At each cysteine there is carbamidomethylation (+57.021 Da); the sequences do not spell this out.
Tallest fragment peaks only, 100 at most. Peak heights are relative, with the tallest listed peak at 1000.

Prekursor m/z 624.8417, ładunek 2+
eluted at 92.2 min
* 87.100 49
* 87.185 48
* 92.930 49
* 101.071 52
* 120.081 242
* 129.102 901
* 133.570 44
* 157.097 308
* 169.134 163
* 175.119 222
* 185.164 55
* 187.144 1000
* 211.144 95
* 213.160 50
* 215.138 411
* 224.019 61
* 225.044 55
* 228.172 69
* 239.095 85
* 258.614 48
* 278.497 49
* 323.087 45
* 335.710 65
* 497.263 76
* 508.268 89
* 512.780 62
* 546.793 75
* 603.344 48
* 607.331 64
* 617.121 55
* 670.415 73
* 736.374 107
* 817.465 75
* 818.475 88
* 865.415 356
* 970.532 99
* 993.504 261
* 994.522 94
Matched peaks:
| m/z | ion |
|---|---|
| 175.119 | y1 |
| 508.268 | y3 |
| 607.331 | y4 |
| 736.374 | y5 |
| 865.415 | y6 |
| 993.504 | y7 |
| 497.263 | y7++ |
| 546.793 | y8++ |
| 157.097 | b1 |
| 129.102 | a1 |
| 228.172 | a2 |
| 120.081 | F immonium |
Call: [Carbamyl]-LVKEEVFWR (prob. 0.99)
Modified residues: carbamylation on the N-terminus
Monoisotopic mass: 1247.6663 Da
Error: +2.1 ppm
Matched intensity: 48%
Cleavages seen: 7 of 8
Source protein: Synapse-associated protein 1 (SYAP1, Q96A49)
Neutral mass: 1247.669 Da

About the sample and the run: Derived from Homo sapiens. Conditions of this sample: material: cultured cells; fraction: HILIC fraction 8. Enzymatic digestion was performed using trypsin. Precursors were fragmented using HCD.